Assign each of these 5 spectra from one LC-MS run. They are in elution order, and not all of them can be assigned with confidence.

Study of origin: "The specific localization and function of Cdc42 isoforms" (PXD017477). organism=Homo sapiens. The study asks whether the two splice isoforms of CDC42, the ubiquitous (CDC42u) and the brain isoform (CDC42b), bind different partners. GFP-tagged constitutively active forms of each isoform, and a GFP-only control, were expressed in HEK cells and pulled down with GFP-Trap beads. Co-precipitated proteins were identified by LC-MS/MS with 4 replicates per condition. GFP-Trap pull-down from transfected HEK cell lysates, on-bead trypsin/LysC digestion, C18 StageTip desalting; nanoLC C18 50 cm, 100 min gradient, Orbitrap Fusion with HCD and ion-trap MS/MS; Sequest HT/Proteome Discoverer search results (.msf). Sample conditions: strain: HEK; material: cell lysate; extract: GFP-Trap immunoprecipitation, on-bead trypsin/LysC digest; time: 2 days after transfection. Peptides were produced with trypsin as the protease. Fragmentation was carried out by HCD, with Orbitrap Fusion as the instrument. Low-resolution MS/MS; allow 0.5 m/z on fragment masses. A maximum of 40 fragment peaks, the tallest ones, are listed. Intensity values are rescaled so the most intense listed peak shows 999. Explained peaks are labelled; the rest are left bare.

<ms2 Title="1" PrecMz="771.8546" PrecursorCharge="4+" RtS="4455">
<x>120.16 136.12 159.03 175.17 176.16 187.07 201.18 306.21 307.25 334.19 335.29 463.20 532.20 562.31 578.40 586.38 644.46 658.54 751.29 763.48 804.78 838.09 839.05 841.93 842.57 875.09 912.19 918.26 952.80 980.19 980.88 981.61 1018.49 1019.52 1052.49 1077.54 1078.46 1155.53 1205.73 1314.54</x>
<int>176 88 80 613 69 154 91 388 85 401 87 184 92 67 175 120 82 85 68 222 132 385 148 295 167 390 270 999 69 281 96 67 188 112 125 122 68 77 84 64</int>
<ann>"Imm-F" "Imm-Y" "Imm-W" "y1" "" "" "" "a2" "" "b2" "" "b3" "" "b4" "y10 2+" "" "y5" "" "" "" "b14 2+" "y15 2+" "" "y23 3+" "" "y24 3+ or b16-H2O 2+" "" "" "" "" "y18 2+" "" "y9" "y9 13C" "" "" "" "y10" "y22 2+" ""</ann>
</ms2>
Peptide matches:
1. FWEVISD[Dehydrated]EHGIDPTGTYHGDSDLQLDR: 0.15
2. FWEVISDE[Dehydrated]HGIDPTGTYHGDSDLQLDR: 0.10
3. FWEVIS[Dehydrated]DEHGIDPTGTYHGDSDLQLDR: 0.10
4. none of these: 0.65
These differ only in where the modification sits.
Neutral mass: 3083.389 Da

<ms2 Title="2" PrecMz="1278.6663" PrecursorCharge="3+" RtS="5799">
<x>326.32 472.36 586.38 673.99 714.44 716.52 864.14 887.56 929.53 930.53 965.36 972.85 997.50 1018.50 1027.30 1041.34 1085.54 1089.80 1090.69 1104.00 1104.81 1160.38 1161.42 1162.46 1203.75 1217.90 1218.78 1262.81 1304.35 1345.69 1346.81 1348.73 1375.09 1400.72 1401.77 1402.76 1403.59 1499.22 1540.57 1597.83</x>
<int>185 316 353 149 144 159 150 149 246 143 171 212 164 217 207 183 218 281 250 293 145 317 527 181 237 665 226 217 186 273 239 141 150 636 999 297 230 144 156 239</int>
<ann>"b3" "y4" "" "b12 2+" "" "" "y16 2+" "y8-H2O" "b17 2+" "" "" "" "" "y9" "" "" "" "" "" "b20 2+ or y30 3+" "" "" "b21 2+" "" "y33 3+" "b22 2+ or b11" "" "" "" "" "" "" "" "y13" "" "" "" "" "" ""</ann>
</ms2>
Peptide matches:
1. LLVVTDPRADHQ[+0.9840]PLTEASYVNLPTIALCNTDSPLR: 0.50
2. none of these: 0.50
Neutral mass: 3832.977 Da

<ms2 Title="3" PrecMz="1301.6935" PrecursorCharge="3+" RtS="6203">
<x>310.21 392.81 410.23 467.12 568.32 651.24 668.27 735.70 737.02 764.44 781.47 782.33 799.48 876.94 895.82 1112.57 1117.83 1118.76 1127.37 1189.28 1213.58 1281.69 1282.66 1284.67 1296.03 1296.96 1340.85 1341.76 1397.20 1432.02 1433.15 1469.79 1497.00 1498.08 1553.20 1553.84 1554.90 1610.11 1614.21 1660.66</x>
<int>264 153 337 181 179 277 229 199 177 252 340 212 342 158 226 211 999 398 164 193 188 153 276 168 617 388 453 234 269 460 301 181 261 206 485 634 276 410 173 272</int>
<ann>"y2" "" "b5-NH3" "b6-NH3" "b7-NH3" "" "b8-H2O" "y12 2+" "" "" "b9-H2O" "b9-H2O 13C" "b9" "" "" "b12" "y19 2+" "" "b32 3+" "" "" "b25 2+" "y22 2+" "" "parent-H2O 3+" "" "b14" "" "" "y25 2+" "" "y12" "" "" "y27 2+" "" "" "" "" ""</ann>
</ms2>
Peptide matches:
1. D[-18.0106]GNASGTTLLEALDCILPPTRPTDKPLRLPLQDVYK: 0.20
2. DGNAS[-18.0106]GTTLLEALDCILPPTRPTDKPLRLPLQDVYK: 0.10
3. none of these: 0.70
These differ only in where the modification sits.
Neutral mass: 3902.059 Da

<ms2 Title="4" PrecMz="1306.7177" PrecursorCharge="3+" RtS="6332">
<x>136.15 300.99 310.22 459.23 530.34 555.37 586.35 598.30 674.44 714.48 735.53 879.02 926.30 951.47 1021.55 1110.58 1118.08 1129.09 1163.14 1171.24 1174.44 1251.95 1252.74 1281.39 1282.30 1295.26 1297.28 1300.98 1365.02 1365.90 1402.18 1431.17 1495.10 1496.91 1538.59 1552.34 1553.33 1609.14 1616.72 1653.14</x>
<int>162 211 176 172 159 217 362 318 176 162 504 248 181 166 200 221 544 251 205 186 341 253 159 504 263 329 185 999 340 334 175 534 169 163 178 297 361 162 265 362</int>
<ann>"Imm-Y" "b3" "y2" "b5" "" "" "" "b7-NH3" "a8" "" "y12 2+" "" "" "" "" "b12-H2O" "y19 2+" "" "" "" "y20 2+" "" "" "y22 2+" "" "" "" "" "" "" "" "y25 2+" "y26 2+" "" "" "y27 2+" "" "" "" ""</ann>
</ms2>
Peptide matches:
1. EGNASGVSLLEALDTILPPTRPTDKPLRLPLQDVYK via the M+1 peak: 0.35
2. none of these: 0.65
Neutral mass: 3917.131 Da (M+1 peak)

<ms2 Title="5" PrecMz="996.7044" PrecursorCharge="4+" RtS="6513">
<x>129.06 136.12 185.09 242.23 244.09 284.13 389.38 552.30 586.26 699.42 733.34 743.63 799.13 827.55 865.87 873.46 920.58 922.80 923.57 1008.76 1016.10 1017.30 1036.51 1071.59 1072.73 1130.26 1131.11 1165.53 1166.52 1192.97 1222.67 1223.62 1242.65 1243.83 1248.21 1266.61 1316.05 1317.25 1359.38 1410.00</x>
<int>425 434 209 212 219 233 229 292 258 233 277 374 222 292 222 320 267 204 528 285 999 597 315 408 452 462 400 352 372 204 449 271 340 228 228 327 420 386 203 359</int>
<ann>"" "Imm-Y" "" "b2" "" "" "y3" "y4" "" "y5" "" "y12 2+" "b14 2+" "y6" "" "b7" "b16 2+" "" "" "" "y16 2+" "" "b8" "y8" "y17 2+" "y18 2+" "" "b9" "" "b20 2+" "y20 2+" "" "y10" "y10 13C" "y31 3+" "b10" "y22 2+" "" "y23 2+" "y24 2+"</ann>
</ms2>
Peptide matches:
1. LKEEEDEYETSGEGQDIWDMLDKGNPFQFYLTR via the M+1 peak: 0.85
2. none of these: 0.15
From protein: Tyrosyl-DNA phosphodiesterase 1 (TDP1, Q9NUW8)
Neutral mass: 3982.788 Da (M+1 peak)